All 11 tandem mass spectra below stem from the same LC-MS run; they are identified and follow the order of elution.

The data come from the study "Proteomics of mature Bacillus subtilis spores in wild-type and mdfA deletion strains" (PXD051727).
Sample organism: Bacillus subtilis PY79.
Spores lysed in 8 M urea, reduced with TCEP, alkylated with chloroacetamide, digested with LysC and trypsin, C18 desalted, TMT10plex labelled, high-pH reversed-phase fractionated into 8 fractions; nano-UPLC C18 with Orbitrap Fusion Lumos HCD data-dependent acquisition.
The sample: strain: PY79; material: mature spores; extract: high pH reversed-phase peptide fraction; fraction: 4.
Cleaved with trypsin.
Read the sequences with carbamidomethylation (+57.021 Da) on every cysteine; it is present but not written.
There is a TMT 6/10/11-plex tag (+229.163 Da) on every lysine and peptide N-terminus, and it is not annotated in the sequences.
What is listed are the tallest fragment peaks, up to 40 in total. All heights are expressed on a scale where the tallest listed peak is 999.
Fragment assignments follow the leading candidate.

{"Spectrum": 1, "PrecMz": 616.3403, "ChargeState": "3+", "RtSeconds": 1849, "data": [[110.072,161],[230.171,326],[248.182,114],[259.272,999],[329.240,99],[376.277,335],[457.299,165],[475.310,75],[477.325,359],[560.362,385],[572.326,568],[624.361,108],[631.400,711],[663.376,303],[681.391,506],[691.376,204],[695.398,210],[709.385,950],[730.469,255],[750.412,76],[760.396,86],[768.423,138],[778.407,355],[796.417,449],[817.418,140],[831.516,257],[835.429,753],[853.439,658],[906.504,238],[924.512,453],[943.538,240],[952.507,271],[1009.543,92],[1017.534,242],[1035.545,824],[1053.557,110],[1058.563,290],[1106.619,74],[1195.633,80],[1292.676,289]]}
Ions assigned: 110.07 (Imm-H) | 230.17 (intact tag) | 329.24 (b(1)) | 376.28 (y(1)) | 457.30 (b(2)) | 477.33 (y(2)) | 560.36 (y(3)-64) | 572.33 (b(3)) | 624.36 (y(3)) | 631.40 (y(4)-64) | 681.39 (a(4)) | 691.38 (b(4)-18) | 695.40 (y(4)) | 709.39 (b(4)) | 730.47 (y(5)-64) | 768.42 (a(5)) | 778.41 (b(5)-18) | 796.42 (b(5)) | 831.52 (y(6)-64) | 835.43 (b(6)-18) | 853.44 (b(6)) | 924.51 (a(7)) | 952.51 (b(7)) | 1035.55 (b(8)-18) | 1053.56 (b(8))
Possible peptides:
1. VQN[Deamidated]HSGVTVAM[Oxidation]TK - 99%

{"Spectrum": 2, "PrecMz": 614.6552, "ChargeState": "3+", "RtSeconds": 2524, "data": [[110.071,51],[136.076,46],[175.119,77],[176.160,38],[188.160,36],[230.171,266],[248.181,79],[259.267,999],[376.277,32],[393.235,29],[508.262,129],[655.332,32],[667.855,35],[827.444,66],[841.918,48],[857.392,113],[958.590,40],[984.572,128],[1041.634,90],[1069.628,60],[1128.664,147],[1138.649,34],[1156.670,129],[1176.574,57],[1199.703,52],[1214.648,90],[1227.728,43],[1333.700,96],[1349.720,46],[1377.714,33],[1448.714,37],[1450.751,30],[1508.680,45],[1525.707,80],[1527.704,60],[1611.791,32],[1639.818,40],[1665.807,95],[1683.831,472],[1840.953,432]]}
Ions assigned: 136.08 (Imm-Y) | 175.12 (y(1)) | 230.17 (intact tag) | 393.24 (b(1)) | 508.26 (b(2)) | 655.33 (b(3)) | 857.39 (b(5)) | 984.57 (y(6)) | 1214.65 (b(6)) | 1333.70 (y(9)) | 1349.72 (a(7)) | 1377.71 (b(7)) | 1448.71 (y(10)) | 1840.95 (precursor)
Possible peptides:
1. YDFSDKYTTSR isolated at M+1 - 99%

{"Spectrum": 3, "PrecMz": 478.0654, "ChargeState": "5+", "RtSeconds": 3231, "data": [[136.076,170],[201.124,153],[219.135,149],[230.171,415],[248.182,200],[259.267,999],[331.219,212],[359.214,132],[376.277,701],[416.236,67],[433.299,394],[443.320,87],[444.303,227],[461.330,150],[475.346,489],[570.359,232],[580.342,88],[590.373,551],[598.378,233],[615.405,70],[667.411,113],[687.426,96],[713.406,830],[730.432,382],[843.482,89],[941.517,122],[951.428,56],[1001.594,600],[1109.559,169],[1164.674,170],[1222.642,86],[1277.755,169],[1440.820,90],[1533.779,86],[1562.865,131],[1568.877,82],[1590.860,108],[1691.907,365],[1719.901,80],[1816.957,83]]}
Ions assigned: 136.08 (Imm-Y) | 230.17 (intact tag) | 331.22 (a(1)) | 359.21 (b(1)) | 376.28 (y(1)) | 416.24 (b(2)) | 433.30 (y(2)) | 570.36 (y(3)) | 667.41 (y(4)) | 1109.56 (y(7)) | 1164.67 (b(6)) | 1222.64 (y(8)) | 1277.76 (b(7)) | 1440.82 (b(8)) | 1568.88 (b(9)) | 1691.91 (a(10)) | 1719.90 (b(10)) | 1816.96 (b(11))
Possible peptides:
1. EGLKDYLYQEPHGK plus a sodium ion in place of a proton (+21.982 Da), site not determined - 90%

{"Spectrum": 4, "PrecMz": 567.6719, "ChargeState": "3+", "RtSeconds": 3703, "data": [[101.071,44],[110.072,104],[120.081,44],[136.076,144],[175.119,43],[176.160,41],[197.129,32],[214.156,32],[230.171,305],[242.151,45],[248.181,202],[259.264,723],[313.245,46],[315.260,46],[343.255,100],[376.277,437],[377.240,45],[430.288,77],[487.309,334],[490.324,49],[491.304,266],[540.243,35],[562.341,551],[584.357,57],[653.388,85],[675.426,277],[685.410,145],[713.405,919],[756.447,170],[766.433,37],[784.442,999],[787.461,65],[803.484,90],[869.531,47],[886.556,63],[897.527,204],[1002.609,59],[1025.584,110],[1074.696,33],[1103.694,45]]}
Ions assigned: 101.07 (Imm-Q) | 214.16 (int IQ-28) | 230.17 (intact tag) | 242.15 (int IQ) | 315.26 (a(1)) | 343.26 (b(1)) | 376.28 (y(1)) | 430.29 (b(2)) | 487.31 (b(3)) | 491.30 (y(2)) | 562.34 (y(3)) | 584.36 (b(4)) | 675.43 (y(4)) | 685.41 (a(5)) | 713.41 (b(5)) | 756.45 (a(6)) | 766.43 (b(6)-18) | 784.44 (b(6)) | 803.48 (y(5)) | 869.53 (a(7)) | 897.53 (b(7)) | 1025.58 (b(8))
Possible peptides:
1. LSGPEAIQIADK isolated at M+1 - 99%

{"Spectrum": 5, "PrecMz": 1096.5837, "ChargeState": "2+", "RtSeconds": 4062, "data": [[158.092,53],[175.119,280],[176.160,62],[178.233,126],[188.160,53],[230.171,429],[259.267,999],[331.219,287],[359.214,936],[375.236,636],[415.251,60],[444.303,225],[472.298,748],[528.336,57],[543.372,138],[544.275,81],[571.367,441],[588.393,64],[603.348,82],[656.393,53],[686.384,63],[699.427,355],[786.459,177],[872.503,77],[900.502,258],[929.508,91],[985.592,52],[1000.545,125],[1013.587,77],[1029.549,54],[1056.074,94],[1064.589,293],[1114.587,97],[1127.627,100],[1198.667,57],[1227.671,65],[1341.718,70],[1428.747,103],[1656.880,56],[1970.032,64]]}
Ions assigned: 158.09 (y(1)-17) | 175.12 (y(1)) | 230.17 (intact tag) | 331.22 (a(1)) | 359.21 (b(1)) | 375.24 (y(3)) | 444.30 (a(2)) | 472.30 (b(2)) | 543.37 (a(3)) | 571.37 (b(3)) | 603.35 (y(5)) | 686.38 (y(6)-64) | 699.43 (b(4)) | 786.46 (b(5)) | 872.50 (a(6)) | 900.50 (b(6)) | 929.51 (y(9)-64) | 985.59 (a(7)) | 1000.55 (y(10)-64) | 1013.59 (b(7)) | 1114.59 (y(11)-64) | 1127.63 (b(8)) | 1198.67 (b(9)) | 1227.67 (y(12)-64) | 1341.72 (y(13)-64) | 1428.75 (y(14)-64)
Possible peptides:
1. ELVQSNLNAGSVM[Oxidation]LDSLR isolated at M+1 - 99%

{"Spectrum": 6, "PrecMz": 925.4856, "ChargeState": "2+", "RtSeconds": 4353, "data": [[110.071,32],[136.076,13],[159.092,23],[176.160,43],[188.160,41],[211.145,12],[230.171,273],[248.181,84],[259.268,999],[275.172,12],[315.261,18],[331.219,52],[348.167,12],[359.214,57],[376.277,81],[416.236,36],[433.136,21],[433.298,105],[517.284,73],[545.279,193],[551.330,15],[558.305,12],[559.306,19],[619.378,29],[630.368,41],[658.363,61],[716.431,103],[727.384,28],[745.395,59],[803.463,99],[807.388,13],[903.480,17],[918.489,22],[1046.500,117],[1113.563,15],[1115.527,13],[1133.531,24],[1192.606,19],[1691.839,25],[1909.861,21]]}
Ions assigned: 159.09 (Imm-W) | 230.17 (intact tag) | 331.22 (a(1)) | 359.21 (b(1)) | 376.28 (y(1)) | 416.24 (b(2)) | 433.30 (y(2)) | 517.28 (a(3)) | 545.28 (b(3)) | 619.38 (y(3)) | 630.37 (a(4)) | 658.36 (b(4)) | 716.43 (y(4)) | 727.38 (b(5)-18) | 745.40 (b(5)) | 803.46 (y(5)) | 918.49 (y(6)) | 1046.50 (b(7)) | 1115.53 (b(8)-18) | 1133.53 (b(8))
Possible peptides:
1. EGEISWDSPWGK isolated at M+1 - 99%

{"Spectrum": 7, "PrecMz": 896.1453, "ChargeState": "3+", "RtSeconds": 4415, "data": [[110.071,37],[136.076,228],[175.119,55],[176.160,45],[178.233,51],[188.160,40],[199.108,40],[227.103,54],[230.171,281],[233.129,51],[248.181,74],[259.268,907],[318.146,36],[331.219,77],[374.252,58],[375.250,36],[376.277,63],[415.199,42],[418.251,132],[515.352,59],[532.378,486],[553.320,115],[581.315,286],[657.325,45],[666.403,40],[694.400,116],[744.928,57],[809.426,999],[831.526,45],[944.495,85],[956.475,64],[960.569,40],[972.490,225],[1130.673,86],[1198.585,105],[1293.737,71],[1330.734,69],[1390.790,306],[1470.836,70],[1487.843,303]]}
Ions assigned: 136.08 (Imm-Y) | 175.12 (y(1)) | 199.11 (int PE-28) | 227.10 (int PE) | 230.17 (intact tag) | 318.15 (int PYG) | 331.22 (b(1)) | 415.20 (int PPYG) | 418.25 (b(2)) | 515.35 (y(2)-17) | 532.38 (y(2)) | 553.32 (a(3)) | 581.32 (b(3)) | 657.33 (int PPYGLE) | 666.40 (a(4)) | 694.40 (b(4)) | 809.43 (b(5)) | 831.53 (y(5)) | 944.50 (a(6)) | 960.57 (y(6)) | 972.49 (b(6)) | 1130.67 (y(8)) | 1198.59 (b(8)) | 1293.74 (y(9)) | 1390.79 (y(10)) | 1487.84 (y(11))
Possible peptides:
1. TSYIDYPEPPYGLEIADKR isolated at M+1 - 99%

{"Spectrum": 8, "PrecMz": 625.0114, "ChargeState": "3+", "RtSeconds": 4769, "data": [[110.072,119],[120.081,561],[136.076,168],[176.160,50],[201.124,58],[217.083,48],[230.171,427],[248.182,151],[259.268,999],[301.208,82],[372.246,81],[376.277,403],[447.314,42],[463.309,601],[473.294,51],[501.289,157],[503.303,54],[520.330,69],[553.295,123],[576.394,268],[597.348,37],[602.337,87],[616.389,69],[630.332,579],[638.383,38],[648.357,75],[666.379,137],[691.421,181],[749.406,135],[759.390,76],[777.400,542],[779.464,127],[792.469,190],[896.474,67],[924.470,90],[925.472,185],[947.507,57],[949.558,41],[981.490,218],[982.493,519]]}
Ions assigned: 120.08 (Imm-F) | 201.12 (int VT) | 217.08 (int TD) | 230.17 (intact tag) | 301.21 (b(1)) | 372.25 (b(2)) | 376.28 (y(1)) | 463.31 (y(2)) | 473.29 (a(3)) | 501.29 (b(3)) | 576.39 (y(3)) | 602.34 (a(4)) | 630.33 (b(4)) | 691.42 (y(4)) | 749.41 (a(5)) | 759.39 (b(5)-18) | 777.40 (b(5)) | 792.47 (y(5)) | 896.47 (a(6)) | 924.47 (b(6)) | 925.47 (b(6) isotope) | 981.49 (b(7)) | 982.49 (b(7) isotope)
Possible peptides:
1. AAEEFFGVTDLSK isolated at M+1 - 99%

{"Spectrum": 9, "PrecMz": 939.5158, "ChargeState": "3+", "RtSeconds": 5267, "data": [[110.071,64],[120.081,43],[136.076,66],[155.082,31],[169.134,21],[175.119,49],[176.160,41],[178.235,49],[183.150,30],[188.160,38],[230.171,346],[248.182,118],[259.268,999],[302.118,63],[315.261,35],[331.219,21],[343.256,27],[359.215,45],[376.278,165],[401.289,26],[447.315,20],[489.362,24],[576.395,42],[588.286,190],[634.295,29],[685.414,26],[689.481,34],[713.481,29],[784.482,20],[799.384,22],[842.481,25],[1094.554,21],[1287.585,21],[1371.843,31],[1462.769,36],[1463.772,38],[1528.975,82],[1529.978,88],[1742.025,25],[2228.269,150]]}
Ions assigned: 230.17 (intact tag) | 331.22 (a(1)) | 359.22 (b(1)) | 376.28 (y(1)) | 489.36 (y(2)) | 576.40 (y(3)) | 588.29 (b(3)) | 689.48 (y(4)) | 799.38 (b(5)) | 1528.98 (y(12)) | 1529.98 (y(12) isotope)
Possible peptides:
1. ENDPNLSGDDVREGLTAIISIK isolated at M+2 - 90%

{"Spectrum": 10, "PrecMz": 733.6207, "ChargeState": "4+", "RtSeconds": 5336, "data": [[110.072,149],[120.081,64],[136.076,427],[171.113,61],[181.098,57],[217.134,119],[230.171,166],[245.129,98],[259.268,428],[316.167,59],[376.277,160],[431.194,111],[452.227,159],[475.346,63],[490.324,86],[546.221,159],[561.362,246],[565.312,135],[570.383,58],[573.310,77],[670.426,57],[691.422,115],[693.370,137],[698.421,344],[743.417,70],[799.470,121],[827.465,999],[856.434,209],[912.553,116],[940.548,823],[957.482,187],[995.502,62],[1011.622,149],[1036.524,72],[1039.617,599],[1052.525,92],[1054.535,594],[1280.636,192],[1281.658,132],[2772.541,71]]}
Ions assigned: 110.07 (Imm-H) | 120.08 (Imm-F) | 136.08 (Imm-Y) | 171.11 (int IG) | 217.13 (int PF-28) | 230.17 (intact tag) | 245.13 (int PF) | 316.17 (int PFA) | 431.19 (int PFAD) | 452.23 (y(4)) | 490.32 (b(2)) | 546.22 (int PFADD) | 561.36 (b(3)) | 565.31 (y(5)) | 670.43 (a(4)) | 693.37 (y(6)) | 698.42 (b(4)) | 799.47 (a(5)) | 827.47 (b(5)) | 856.43 (y(7)) | 912.55 (a(6)) | 940.55 (b(6)) | 957.48 (y(8)) | 1011.62 (a(7)) | 1036.52 (y(9)-18) | 1039.62 (b(7)) | 1054.54 (y(9))
Possible peptides:
1. FIAHELVPFADDEYPTYQIGYGR isolated at M+1 - 99%

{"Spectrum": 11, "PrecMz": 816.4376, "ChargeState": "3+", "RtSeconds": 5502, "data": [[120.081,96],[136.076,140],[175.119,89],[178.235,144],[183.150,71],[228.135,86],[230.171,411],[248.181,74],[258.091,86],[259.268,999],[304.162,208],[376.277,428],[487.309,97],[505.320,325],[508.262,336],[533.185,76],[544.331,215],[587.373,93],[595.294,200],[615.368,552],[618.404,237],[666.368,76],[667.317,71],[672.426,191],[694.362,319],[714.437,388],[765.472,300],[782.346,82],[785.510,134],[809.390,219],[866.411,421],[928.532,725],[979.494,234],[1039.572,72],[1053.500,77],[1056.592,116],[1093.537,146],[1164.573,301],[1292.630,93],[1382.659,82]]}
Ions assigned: 120.08 (Imm-F) | 136.08 (Imm-Y) | 228.14 (int LN) | 230.17 (intact tag) | 376.28 (y(1)) | 487.31 (y(2)-18) | 505.32 (y(2)) | 508.26 (b(2)) | 595.29 (b(3)) | 618.40 (y(3)) | 666.37 (a(4)) | 694.36 (b(4)) | 765.47 (y(4)) | 809.39 (b(5)) | 866.41 (b(6)) | 928.53 (y(5)) | 979.49 (b(7)) | 1039.57 (y(6)-17) | 1056.59 (y(6)) | 1093.54 (b(8)) | 1164.57 (b(9)) | 1292.63 (b(10))
Possible peptides:
1. YN[Deamidated]SVN[Deamidated]GLNAQVQYFLEK - 98%